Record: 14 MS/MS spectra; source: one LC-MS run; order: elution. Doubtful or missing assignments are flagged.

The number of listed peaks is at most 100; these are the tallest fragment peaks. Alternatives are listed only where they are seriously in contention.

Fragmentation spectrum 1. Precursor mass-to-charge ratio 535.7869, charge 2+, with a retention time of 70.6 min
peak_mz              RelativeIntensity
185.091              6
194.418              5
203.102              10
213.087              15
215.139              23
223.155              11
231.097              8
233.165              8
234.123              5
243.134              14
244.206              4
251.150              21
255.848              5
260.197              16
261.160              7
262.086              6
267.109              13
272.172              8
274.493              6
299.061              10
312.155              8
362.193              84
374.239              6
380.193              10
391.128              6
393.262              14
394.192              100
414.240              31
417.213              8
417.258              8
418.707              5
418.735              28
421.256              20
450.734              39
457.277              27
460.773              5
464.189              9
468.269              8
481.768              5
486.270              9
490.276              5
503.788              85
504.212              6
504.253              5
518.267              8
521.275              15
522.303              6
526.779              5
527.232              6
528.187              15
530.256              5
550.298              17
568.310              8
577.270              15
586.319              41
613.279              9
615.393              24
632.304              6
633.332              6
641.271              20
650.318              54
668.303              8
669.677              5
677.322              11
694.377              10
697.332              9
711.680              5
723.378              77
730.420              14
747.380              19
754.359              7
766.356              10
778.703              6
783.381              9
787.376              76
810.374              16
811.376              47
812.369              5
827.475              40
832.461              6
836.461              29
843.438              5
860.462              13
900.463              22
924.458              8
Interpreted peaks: -
Potential peptides: unassigned

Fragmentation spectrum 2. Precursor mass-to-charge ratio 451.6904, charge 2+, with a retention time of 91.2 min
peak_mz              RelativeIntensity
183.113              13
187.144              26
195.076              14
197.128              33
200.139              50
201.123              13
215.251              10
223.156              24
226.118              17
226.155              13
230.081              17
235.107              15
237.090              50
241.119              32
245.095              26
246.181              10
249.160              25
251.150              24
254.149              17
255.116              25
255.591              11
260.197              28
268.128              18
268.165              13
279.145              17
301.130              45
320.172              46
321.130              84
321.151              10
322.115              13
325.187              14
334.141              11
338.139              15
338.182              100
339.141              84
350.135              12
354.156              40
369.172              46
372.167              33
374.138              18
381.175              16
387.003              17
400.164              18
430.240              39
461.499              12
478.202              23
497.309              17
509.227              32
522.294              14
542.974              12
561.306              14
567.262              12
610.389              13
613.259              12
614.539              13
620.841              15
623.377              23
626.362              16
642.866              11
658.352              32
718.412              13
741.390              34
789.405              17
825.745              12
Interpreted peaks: -
Potential peptides: no confident match

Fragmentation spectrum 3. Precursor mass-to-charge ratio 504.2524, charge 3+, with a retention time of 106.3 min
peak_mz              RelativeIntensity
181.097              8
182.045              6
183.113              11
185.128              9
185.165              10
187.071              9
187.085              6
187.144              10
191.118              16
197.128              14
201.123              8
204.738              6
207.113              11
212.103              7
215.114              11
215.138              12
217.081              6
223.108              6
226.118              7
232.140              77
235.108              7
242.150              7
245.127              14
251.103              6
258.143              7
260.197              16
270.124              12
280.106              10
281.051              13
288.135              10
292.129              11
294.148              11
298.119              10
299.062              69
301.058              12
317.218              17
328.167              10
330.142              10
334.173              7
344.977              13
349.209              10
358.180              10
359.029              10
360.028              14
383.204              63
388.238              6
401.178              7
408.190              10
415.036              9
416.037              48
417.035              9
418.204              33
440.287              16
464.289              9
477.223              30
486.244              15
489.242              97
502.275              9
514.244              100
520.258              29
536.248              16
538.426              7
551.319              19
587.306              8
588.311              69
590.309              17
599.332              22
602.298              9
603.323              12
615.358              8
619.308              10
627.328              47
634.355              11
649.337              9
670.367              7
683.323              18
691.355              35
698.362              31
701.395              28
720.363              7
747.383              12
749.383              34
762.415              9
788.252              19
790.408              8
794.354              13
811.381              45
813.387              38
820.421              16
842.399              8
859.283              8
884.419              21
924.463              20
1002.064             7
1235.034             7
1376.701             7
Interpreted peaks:
514.244 → b4
383.204 → b3
627.328 → b5
813.387 → b7
749.383 → y7-CH4SO
698.362 → b6
599.332 → a5
884.419 → y8
551.319 → y5
317.218 → y3
260.197 → y2
820.421 → y8-CH4SO
292.129 → internal SFG
634.355 → y6-CH4SO
464.289 → y4
670.367 → a6
Potential peptides:
* RPEMIADM[+15.9949]SFGLK: very high
Another precursor seems to contribute: KM[+15.9949]PFYQIVAADGR, charge 3, m/z 504.59; its peaks: y2 232.140, y4 418.204, y5 489.242, b4 520.258, y6 588.311, b5 683.323, y7 701.395, b6 811.381, b7 924.463

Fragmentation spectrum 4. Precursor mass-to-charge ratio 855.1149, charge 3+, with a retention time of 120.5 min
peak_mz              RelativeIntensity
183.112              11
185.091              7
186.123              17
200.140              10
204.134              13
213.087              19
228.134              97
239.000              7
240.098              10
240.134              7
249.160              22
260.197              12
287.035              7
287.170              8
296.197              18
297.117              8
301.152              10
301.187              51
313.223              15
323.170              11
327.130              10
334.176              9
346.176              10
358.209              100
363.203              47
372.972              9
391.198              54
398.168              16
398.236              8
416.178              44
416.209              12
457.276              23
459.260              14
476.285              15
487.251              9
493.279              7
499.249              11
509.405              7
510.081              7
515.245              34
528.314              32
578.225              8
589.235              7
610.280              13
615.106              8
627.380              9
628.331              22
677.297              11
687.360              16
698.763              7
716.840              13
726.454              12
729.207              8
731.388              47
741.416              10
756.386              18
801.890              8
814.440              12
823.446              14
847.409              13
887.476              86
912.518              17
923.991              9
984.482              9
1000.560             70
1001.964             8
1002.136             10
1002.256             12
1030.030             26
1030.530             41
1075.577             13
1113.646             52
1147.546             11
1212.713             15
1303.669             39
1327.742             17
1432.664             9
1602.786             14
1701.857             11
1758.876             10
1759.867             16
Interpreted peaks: -
Potential peptides: not identified
Some peaks fit a peptide that may have been co-isolated: GGLYIPDTGKEKPMYGEVVAVGPGK, charge 3, m/z 854.78; its peaks: y2 204.134, b3 228.134, y3 301.187, y4 358.209, b4 391.198, y5 457.276, y6 528.314, y7 627.380, y8 726.454, y10 912.518, y11 1075.577, y13 1303.669

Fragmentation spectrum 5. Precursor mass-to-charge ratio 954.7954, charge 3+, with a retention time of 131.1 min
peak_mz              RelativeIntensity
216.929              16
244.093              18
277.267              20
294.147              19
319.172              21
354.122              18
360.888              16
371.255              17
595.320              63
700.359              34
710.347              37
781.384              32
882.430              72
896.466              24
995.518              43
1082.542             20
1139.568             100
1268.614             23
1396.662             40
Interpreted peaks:
1139.568 → y11
882.430 → y8
595.320 → y5
995.518 → y9
1396.662 → y14
710.347 → y6
781.384 → y7
896.466 → b9
1268.614 → y12
319.172 → y3
1082.542 → y10
244.093 → internal GGE
Potential peptides:
* LGGEVVFHGPPSAM[+15.9949]AGAEGSLTADYLSGR: high

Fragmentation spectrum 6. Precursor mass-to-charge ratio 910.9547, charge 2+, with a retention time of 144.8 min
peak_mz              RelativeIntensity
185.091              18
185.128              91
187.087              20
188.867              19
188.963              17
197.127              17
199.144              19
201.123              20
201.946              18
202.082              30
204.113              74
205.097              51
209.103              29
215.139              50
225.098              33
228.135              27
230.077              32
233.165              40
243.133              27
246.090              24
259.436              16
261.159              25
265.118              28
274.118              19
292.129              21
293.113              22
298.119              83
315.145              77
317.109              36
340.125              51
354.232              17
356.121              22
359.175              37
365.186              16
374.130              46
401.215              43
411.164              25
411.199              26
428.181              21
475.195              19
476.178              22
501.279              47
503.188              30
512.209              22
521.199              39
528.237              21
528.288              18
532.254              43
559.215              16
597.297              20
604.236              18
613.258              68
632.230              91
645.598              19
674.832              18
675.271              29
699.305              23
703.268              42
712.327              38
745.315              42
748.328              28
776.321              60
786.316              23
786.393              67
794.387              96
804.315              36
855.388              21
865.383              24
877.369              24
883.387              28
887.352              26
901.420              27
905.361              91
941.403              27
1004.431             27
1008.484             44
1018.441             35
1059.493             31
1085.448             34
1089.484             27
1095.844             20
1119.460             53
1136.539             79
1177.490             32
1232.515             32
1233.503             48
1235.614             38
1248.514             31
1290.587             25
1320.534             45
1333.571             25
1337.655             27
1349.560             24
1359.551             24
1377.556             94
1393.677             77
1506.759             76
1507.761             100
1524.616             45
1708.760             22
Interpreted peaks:
1507.761 → y13 13C
794.387 → y6
298.119 → b2-NH3
1136.539 → y9
315.145 → b2
1393.677 → y12
1506.759 → y13
1008.484 → y8
401.215 → y3
532.254 → y4
1235.614 → y10
411.199 → b3-NH3
Potential peptides:
* WQLGTVQVDYVMPER: very high
Another precursor seems to contribute: NMITGAAQM[+15.9949]DGAILVVAGTDGPMPQTR, charge 3, m/z 911.11; its peaks: b2 246.090, b3 359.175, y4 501.279, y7 786.393, y8 901.420, y10 1059.493, b13 1290.587

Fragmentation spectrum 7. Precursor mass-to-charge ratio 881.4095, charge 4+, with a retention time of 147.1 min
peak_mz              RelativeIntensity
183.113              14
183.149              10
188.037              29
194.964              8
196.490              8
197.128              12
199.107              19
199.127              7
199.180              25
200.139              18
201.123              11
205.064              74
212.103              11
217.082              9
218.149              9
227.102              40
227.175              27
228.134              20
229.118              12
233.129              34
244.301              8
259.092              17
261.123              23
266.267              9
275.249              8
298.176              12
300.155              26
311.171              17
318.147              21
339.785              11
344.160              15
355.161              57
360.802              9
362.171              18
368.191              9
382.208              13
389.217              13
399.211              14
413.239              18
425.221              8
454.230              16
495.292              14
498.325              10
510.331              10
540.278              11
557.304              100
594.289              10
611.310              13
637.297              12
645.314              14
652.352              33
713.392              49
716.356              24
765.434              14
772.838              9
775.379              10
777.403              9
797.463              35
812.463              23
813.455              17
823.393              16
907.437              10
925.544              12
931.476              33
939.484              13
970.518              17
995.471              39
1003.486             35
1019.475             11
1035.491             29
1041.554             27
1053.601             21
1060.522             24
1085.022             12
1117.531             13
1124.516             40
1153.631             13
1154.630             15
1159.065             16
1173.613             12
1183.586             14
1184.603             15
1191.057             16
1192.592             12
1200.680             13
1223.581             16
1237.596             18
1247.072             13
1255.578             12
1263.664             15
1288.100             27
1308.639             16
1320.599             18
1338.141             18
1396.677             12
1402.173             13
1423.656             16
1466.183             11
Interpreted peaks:
205.064 → b2
1003.486 → y18-CH4SO++
652.352 → y6-CH4SO
1035.491 → y18++
716.356 → y6
318.147 → b3
765.434 → y7-CH4SO
1183.586 → y11-CH4SO
645.314 → y5
399.211 → y3
594.289 → b6-CH4SO
368.191 → b4-CH4SO
Potential peptides:
* GM[+15.9949]LNPEQVEEFYPELRDPDMESAIAM[+15.9949]VHSR: low
Another precursor seems to contribute: LLLDAIEGNQM[+15.9949]NFIR, charge 2, m/z 881.96; its peaks: b2 227.175, y8 995.471, y9 1124.516, y10 1237.596, y11 1308.639, y12 1423.656

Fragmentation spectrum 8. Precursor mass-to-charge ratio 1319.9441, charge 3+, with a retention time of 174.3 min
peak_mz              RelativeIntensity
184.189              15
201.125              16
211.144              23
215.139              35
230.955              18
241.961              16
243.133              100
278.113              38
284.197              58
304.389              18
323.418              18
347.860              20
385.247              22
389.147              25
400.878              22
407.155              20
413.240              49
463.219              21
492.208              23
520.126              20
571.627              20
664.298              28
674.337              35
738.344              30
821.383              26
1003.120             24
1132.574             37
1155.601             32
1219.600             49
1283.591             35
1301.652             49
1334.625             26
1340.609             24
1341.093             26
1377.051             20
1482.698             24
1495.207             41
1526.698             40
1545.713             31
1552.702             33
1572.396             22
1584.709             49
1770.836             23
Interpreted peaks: -
Potential peptides: not identified

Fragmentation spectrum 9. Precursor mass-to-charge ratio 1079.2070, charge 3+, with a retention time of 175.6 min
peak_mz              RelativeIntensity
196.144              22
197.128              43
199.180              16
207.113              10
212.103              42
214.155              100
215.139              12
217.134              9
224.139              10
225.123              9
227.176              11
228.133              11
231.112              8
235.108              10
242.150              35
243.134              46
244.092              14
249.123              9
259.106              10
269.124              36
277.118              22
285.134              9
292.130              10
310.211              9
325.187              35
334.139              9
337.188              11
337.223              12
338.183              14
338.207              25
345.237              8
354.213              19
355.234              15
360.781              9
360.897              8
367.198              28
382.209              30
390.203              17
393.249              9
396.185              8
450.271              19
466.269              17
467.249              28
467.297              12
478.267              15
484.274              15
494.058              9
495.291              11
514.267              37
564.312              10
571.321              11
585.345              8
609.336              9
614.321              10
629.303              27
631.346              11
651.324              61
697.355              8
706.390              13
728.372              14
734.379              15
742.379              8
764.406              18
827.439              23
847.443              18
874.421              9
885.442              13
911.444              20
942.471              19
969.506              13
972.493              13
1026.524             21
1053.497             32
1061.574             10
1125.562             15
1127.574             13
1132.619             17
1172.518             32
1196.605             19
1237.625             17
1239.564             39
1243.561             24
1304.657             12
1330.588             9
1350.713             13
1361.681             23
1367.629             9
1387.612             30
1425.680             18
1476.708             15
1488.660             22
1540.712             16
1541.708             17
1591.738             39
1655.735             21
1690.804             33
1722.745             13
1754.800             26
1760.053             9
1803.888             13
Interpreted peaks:
214.155 → a2
651.324 → y5
1591.738 → y15-CH4SO
514.267 → y4
269.124 → internal GPN
242.150 → b2
325.187 → internal PNL
1690.804 → y16-CH4SO
382.209 → internal LGPN
367.198 → y3
467.249 → b4-NH3
1754.800 → y16
338.207 → b3-NH3
1361.681 → b26++
1655.735 → y15
1026.524 → b10-H2O
911.444 → y7
1196.605 → y10
847.443 → y7-CH4SO
764.406 → y6
1425.680 → y13
390.203 → internal LEF
466.269 → b4-H2O
1132.619 → y10-CH4SO
1237.625 → b12-H2O
1541.708 → y14 13C
1540.712 → y14
355.234 → b3
484.274 → b4
1125.562 → y9
1476.708 → y14-CH4SO
244.092 → internal EGG
1350.713 → b13-H2O
1803.888 → y17-CH4SO
969.506 → b9-H2O
337.223 → b3-H2O
1304.657 → y12-CH4SO
228.133 → internal GGL
631.346 → b5
224.139 → b2-H2O
1061.574 → y9-CH4SO
614.321 → b5-NH3
334.139 → internal FEG
874.421 → b8
225.123 → b2-NH3
249.123 → y4-NH3++
742.379 → b6-H2O
Potential peptides:
* QILEFEGGLGPNLIVDDGGDATLM[+15.9949]IHFGYK: very high
Another precursor seems to contribute: LRDVSYFGDADQFSFTGSADDDVVYQYR, charge 3, m/z 1079.49; its peaks: y2 338.183, b5 571.321, y4 629.303, y5 728.372, b6 734.379, y6 827.439, y7 942.471, b9 1053.497, y9 1172.518, b11 1239.564, y10 1243.561, y11 1330.588, b12 1367.629, y12 1387.612, y13 1488.660

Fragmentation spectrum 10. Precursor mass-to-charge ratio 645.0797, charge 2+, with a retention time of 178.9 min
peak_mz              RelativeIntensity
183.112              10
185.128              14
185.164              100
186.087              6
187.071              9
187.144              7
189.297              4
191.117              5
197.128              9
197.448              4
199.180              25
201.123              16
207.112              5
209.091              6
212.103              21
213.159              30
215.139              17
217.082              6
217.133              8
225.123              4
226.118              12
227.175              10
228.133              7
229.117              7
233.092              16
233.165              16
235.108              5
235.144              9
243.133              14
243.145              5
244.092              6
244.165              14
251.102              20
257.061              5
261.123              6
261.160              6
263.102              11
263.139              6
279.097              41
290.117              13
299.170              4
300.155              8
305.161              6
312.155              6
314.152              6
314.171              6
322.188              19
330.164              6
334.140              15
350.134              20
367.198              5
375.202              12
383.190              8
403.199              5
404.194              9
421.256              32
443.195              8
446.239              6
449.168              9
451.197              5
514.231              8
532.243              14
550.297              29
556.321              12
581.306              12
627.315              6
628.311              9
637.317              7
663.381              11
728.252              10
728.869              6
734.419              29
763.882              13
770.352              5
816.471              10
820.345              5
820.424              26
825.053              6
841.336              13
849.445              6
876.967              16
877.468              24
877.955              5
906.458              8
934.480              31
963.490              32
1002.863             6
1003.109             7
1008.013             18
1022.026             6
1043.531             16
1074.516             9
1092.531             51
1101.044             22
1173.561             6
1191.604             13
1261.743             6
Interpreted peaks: -
Potential peptides: no peptide assigned

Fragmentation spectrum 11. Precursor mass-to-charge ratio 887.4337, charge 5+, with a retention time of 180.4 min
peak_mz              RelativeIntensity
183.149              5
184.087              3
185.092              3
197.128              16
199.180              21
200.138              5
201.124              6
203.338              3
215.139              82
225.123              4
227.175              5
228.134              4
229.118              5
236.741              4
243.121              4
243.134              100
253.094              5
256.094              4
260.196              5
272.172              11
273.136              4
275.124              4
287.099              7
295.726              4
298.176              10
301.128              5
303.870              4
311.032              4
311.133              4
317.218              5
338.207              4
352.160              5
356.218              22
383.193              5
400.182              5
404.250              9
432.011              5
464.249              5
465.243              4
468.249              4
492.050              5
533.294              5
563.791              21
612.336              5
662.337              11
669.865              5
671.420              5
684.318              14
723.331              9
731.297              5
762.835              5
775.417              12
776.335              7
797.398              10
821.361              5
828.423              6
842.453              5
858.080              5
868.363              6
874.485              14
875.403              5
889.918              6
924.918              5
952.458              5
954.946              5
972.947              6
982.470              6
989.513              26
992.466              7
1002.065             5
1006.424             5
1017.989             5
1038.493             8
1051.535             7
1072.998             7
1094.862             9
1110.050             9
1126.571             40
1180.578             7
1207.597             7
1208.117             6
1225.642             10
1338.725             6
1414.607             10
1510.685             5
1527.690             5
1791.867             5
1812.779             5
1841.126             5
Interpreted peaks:
243.134 → b2
215.139 → a2
1126.571 → y10
989.513 → y9
356.218 → b3
563.791 → y10++
199.180 → internal LI-CO
197.128 → internal PV
874.485 → y8
775.417 → y7
662.337 → y6
1225.642 → y11
298.176 → internal PVT
404.250 → y4
1207.597 → y22++
287.099 → internal GDN
828.423 → y15++
201.124 → internal VT
1338.725 → y12
533.294 → y5
352.160 → internal VHD
200.138 → internal NI-CO
400.182 → internal IGDN
669.865 → y12++
227.175 → internal LI
253.094 → internal DH
260.196 → y2
301.128 → internal HY
612.336 → internal PVTLNS
317.218 → y3
229.118 → internal VE
338.207 → b3-H2O
228.134 → internal NI
275.124 → internal HH
465.243 → internal LVHD
225.123 → b2-H2O
273.136 → internal HY-CO
Potential peptides:
* LELIGDNIFHHYVESDHPVTLNSM[+15.9949]STELVHDVLEESGIK: high

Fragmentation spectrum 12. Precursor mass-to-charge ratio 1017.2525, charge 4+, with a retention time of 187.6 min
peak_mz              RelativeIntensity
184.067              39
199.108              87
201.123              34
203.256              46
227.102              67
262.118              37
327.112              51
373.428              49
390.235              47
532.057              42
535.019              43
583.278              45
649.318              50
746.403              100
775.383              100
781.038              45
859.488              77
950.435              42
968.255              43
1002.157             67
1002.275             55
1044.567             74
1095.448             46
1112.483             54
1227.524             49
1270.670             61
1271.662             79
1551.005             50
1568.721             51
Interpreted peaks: -
Potential peptides: no peptide assigned

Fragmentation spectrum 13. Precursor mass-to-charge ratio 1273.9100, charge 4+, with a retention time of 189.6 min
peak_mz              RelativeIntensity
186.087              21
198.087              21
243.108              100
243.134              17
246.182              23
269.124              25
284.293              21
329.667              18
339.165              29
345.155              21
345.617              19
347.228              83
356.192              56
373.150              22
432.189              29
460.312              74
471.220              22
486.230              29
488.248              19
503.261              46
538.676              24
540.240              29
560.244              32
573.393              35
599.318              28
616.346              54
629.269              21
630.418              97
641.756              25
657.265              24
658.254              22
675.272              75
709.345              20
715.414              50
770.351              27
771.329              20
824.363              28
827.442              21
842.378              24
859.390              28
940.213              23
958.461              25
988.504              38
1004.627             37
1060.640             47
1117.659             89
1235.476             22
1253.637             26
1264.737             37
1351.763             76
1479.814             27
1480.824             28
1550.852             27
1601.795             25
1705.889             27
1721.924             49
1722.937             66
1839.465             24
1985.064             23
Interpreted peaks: -
Potential peptides: not identified

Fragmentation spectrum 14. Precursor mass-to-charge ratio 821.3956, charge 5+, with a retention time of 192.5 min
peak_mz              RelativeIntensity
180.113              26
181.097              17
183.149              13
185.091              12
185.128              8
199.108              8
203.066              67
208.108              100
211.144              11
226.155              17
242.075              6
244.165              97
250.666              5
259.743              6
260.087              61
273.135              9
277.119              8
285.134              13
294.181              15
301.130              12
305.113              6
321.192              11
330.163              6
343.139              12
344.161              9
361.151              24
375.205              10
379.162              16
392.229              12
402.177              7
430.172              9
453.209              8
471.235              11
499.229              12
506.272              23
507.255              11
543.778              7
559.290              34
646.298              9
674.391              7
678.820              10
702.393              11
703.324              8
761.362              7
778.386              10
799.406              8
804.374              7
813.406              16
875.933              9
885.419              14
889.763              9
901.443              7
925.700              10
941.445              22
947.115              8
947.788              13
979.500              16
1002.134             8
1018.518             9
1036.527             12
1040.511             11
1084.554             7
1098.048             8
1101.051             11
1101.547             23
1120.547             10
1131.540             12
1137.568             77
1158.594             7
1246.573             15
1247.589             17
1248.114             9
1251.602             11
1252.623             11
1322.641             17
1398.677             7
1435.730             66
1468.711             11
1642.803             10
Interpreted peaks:
244.165 → y2
203.066 → b2
260.087 → b3
559.290 → y5
1101.547 → y18++ 13C
226.155 → y2-H2O
499.229 → internal PTYH
1101.051 → y18++
375.205 → y3
646.298 → internal PTYHF
402.177 → internal TYH
242.075 → b3-H2O
Potential peptides:
* SDGFPTYHFASVIDDHLMEFTHIIRGEEWLPSMPK: low

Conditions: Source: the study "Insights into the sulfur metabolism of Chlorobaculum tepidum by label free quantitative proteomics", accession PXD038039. Sampled organism(s): Chlorobaculum tepidum TLS. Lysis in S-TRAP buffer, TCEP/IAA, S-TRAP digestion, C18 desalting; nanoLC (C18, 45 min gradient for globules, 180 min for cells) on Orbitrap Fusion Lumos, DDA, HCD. Sample details: material: whole cell lysate; time: 20 hours post incubation. The digestion used trypsin. Frag. method: HCD.